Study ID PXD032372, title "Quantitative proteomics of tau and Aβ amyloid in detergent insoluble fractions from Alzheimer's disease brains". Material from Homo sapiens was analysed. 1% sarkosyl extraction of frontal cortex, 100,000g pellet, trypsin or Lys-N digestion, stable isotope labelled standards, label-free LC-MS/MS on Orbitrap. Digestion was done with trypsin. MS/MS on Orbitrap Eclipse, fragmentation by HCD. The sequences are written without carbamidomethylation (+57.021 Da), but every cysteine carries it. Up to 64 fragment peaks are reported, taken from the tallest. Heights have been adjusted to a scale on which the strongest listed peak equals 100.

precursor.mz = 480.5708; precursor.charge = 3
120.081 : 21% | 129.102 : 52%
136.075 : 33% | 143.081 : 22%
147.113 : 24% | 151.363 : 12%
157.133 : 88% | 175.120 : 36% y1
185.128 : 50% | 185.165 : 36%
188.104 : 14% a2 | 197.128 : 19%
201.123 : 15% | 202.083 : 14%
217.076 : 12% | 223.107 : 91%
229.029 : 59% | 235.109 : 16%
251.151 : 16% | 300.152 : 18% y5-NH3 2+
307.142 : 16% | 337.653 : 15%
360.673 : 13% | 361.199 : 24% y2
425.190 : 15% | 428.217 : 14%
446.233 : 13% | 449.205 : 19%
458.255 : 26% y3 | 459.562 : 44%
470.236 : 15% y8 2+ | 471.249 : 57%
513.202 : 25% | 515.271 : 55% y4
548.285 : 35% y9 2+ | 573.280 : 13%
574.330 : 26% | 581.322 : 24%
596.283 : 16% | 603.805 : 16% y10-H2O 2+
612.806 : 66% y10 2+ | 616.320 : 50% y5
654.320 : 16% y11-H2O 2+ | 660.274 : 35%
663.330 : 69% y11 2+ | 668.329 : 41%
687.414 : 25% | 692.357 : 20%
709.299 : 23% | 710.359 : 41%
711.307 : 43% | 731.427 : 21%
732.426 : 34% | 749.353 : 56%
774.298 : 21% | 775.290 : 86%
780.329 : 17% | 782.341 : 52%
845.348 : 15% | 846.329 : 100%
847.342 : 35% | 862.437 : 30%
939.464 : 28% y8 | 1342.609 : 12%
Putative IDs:
1) NTERPPETGPWR (very strong)
PTMs: none | Formula: C62H94N20O20 | Calculated monoisotopic mass: 1438.6953 Da | Error: -3.3 ppm | Source protein: Serine/threonine-protein kinase LMTK3 (LMTK3, Q96Q04) | Position in protein: 1014-1025 | Measured neutral mass: 1438.691 Da | Residues the ladder does not order: P5-E7